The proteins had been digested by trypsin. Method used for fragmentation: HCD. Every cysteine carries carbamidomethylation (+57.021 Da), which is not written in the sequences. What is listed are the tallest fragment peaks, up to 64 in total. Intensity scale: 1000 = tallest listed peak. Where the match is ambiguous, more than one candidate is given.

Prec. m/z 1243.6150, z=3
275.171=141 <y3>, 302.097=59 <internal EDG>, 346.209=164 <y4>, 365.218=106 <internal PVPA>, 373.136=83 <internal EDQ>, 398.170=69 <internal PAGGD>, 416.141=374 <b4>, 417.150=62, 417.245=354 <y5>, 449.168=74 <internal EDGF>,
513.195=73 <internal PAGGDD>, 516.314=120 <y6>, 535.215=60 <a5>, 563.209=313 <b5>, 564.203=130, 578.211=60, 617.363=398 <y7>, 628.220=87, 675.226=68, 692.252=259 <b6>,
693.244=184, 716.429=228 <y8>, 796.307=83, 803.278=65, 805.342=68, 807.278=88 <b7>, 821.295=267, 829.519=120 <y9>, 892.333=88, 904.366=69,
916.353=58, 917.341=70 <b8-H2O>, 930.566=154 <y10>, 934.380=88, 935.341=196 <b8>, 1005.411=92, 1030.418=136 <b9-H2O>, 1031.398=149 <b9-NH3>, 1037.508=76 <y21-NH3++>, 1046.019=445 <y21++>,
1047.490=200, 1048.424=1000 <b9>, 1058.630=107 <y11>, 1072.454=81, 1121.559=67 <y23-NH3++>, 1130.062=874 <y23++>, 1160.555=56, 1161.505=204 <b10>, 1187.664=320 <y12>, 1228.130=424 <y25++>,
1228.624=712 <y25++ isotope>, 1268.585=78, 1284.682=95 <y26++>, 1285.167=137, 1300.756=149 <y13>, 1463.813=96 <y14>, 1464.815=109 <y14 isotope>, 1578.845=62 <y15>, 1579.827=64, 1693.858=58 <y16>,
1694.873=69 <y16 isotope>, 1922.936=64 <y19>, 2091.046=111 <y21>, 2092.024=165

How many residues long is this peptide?
It has 36 residues.

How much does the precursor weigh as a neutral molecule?
From (m/z − 1.00728) × 3 we get 3727.823 Da.

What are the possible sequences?
(+43.01)-AEDGFEDQILIPVPAPAGGDDDYIEQTLVTVAAAGK
Estimated confidence: firm, 99%

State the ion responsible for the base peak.
At m/z 1048.424: b9, corresponding to the first 9 residues (AEDGFEDQI), charge 1+.

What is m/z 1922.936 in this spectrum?
That's y19 at m/z 1922.936, in other words the last 19 residues (GGDDDYIEQTLVTVAAAGK), charge 1+.

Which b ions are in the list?
b4, b5, b6, b7, b8, b9 and b10.